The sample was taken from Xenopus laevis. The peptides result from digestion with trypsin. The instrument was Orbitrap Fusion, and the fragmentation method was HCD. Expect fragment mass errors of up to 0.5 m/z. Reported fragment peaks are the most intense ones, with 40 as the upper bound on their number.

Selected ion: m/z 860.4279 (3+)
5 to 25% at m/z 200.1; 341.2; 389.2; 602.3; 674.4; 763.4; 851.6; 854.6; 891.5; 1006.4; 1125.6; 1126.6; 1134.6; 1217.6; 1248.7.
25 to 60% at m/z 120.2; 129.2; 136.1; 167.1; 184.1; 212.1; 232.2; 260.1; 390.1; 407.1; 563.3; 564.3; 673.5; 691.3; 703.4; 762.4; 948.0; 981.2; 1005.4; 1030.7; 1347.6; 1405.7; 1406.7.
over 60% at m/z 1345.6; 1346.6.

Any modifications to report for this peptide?
Negative.

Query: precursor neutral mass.
2578.262 Da, where the mass equals 3 times (m/z − 1.00728).

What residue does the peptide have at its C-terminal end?
That is arginine (R).

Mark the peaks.
| m/z | ion |
|---|---|
| 563.3 | y4 |
| 691.3 | y5 +Q |
| 762.4 | y6 +A |
| 891.5 | y7 +E |
| 1005.4 | y8 +N |
| 1134.6 | y9 +E |
| 1248.7 | y10 +N |
| 1345.6 | y11 +P |
| 673.5 | y11(2+) |
| 851.6 | y14(2+) +KDI |
| 1030.7 | y17(2+) +ATW |
| 260.1 | b2 +QM |
| 407.1 | b3 +F |
| 389.2 | b3-H2O |
| 232.2 | a2 |
| 854.6 | p-H2O(3+) |
| 120.2 | F immonium |
| 763.4 | y6 13C |
| 1346.6 | y11 13C |

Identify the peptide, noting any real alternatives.
QMFLATWKDIPNENEAQFQIR (99%)

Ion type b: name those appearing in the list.
b2 and b3.